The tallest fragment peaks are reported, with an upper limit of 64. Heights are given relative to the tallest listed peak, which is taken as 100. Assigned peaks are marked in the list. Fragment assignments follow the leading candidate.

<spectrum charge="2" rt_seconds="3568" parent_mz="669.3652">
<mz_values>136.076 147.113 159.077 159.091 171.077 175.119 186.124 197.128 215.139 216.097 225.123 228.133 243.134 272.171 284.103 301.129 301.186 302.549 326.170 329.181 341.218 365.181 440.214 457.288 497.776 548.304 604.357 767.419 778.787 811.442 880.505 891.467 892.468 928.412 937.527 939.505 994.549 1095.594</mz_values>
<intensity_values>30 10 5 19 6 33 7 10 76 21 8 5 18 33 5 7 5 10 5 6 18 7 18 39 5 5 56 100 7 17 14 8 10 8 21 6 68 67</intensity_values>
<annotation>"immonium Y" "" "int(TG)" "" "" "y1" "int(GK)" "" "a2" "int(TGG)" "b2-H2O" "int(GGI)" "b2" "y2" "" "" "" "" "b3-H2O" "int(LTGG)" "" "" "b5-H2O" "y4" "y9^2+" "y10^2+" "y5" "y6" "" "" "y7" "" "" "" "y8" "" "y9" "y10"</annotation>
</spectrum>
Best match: ELTGGIYFGKPR, very strong
Formula: C62H96N16O17
Calculated mass: 1336.7139 Da
Protein: 3-isopropylmalate dehydrogenase (KK1_003019, A0A151SPV9)
Protein positions: 174-185
Order not shown by the fragments: E1-L2, G9-K10

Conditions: The sample was obtained from Cajanus cajan. Leaf protein extraction, FASP digestion with trypsin, C18 stage-tip cleanup, LC-MS/MS on Q Exactive HF. Sample details: material: leaf. The proteins were cleaved with trypsin. Recorded on Q Exactive HF.